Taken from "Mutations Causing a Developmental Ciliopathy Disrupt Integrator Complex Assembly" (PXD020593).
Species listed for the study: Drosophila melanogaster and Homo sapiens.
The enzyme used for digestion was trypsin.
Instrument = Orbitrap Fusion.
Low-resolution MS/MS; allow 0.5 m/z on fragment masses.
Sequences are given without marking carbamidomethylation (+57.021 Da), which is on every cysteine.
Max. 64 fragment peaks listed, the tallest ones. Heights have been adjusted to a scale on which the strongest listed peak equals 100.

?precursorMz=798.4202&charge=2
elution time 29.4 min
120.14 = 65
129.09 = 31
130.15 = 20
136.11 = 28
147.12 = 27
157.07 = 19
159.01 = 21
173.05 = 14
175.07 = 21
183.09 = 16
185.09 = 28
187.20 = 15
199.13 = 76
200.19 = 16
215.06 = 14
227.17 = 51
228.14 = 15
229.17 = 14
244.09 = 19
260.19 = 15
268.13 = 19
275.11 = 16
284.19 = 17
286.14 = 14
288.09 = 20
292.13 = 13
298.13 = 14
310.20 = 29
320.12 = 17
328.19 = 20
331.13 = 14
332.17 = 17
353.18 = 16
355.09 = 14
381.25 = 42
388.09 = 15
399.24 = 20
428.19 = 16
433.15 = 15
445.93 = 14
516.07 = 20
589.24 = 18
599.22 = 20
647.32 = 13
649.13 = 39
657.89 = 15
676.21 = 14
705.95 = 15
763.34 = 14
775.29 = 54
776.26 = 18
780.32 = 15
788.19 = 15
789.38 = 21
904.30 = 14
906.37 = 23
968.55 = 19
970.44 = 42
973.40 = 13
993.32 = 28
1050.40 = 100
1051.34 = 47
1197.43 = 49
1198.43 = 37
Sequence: LLTAFGSMGESELLK
How sure: confident
Modifications: none
Formula: C71H118N16O23S
Precursor error: -1.1 ppm
Cleavages seen: 10 of 14
Protein: Histone-lysine N-methyltransferase SETD1 (Set1, Q5LJZ2)
Organism: Drosophila melanogaster
Precursor neutral mass: 1594.826 Da
Residues whose order the peaks leave open: G9-E10, S11-L13
Fragment matches:
147.12 y1+
260.19 y2+
589.24 y5+
775.29 y7+
388.09 y7++
906.37 y8+
993.32 y9+
1050.40 y10+
1197.43 y11+
599.22 y11++
227.17 b2+
328.19 b3+
399.24 b4+
129.09 y1-H2O+
355.09 y3-H2O+
310.20 b3-H2O+
381.25 b4-H2O+
199.13 a2+
789.38 precursor-H2O++
120.14 immonium F
776.26 y7+ isotope
1051.34 y10+ isotope
1198.43 y11+ isotope